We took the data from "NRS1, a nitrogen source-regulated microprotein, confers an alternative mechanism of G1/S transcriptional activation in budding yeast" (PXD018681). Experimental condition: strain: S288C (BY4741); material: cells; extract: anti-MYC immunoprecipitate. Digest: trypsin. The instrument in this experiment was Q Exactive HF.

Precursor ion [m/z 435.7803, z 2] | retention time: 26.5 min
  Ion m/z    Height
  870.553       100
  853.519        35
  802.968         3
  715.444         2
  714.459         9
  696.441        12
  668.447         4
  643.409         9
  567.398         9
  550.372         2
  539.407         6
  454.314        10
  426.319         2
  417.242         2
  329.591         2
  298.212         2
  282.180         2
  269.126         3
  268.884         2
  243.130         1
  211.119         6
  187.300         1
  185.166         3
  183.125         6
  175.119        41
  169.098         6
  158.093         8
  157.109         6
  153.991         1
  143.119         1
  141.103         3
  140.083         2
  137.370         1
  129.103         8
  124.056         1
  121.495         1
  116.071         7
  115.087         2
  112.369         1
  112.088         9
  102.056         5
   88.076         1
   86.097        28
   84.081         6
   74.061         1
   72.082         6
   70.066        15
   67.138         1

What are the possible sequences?
RAIILER [near certain, 99%]

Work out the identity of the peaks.
y1 at 175.119, y3 at 417.242, y5 at 643.409, y6 at 714.459, b4 at 454.314, b5 at 567.398, b6 at 696.441, y1-H2O at 157.109, y1-NH3 at 158.093, b2-NH3 at 211.119, b5-NH3 at 550.372, a4 at 426.319, a6 at 668.447, prec at 870.553, int AII at 298.212, imm L/I at 86.097, imm E at 102.056, imm R-NH3 at 112.088

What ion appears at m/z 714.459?
The signal at m/z 714.459 corresponds to y6, namely the last 6 residues (AIILER), charge 1+.

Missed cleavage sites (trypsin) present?
Count: 1. Location: after R1.

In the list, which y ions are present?
y1, y3, y5 and y6.

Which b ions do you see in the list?
b4, b5 and b6.